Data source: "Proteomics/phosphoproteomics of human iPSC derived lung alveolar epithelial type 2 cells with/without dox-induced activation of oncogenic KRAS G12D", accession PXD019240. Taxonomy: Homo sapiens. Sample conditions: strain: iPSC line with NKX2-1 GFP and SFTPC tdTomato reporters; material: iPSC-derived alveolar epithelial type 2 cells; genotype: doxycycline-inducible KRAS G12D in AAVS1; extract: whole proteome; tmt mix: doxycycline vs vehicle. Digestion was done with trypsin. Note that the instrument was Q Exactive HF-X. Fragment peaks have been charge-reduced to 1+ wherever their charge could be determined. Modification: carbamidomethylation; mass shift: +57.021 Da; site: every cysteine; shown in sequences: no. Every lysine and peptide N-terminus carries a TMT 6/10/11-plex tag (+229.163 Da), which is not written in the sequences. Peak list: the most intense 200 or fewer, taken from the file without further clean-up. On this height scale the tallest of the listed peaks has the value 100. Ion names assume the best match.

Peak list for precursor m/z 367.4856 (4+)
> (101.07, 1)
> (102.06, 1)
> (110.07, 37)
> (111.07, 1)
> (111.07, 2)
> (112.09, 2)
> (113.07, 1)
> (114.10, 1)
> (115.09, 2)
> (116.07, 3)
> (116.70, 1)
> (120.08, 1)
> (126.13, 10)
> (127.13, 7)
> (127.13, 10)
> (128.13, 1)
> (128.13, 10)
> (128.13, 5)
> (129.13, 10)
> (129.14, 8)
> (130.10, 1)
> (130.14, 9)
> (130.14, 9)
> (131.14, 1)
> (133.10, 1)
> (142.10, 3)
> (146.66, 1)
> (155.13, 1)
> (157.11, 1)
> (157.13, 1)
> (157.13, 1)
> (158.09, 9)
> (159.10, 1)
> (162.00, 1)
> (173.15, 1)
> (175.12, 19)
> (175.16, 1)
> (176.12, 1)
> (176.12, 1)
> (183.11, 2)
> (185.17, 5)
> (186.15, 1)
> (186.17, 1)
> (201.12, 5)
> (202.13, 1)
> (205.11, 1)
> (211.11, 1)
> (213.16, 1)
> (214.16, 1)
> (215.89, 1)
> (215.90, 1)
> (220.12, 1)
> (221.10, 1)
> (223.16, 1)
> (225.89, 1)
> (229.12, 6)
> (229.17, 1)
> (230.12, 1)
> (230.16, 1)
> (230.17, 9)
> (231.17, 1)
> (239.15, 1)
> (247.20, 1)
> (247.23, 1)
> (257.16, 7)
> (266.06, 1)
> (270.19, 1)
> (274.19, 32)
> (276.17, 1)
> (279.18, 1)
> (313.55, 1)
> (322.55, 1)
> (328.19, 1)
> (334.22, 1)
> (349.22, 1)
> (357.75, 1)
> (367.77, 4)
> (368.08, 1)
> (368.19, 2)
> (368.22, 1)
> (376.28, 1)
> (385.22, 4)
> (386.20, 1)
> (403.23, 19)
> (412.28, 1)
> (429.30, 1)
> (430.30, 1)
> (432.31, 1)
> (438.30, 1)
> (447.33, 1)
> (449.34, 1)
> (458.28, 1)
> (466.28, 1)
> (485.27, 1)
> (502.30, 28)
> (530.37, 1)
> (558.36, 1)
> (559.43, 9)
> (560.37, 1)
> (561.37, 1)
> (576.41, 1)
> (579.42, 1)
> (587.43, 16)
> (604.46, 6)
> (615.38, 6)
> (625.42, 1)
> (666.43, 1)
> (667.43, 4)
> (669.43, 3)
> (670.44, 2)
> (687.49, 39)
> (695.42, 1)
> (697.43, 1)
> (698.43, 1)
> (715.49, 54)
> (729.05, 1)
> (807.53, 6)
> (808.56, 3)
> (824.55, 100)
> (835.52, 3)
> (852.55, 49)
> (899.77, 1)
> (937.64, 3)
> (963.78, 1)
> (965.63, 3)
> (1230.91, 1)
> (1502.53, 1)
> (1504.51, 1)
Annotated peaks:
101.07  Imm-Q
102.06  Imm-E
110.07  Imm-H
111.07  Imm-H isotope
112.09  Imm-R-NH3
126.13  tag reporter
127.13  tag reporter
127.13  tag reporter
128.13  tag reporter
128.13  tag reporter
128.13  tag reporter
129.13  tag reporter
129.14  tag reporter
130.14  tag reporter
130.14  tag reporter
131.14  tag reporter
157.11  y1-H2O
158.09  y1-NH3
159.10  y1-NH3 isotope
175.12  y1
176.12  y1 isotope
185.17  int LV-CO
186.17  int LV-CO isotope
201.12  int VE-CO
202.13  int VE-CO isotope
211.11  int VE-H2O
213.16  int LV
229.12  int VE
230.12  int VE isotope
230.17  tag ion
231.17  tag ion isotope
257.16  y2-NH3
274.19  y2
322.55  b4^3+
328.19  int VEV
385.22  y3-H2O
386.20  y3-NH3
403.23  y3
485.27  y4-NH3
502.30  y4
559.43  a1
587.43  b1
615.38  y5
687.49  a2
715.49  b2
824.55  a3
835.52  b3-NH3
852.55  b3
937.64  a4
965.63  b4
Proposed peptides:
* KQHLVEVR (confidence 0.99)
Formula: C60[13C]8H117N17[15N]2O16; Calculated monoisotopic mass: 1465.9135 Da; Bond coverage: 7 of 7; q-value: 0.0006; Protein match: Cytoplasmic dynein 1 heavy chain 1 (DYNC1H1, Q14204); Location: 3301-3308; Order taken from the database: none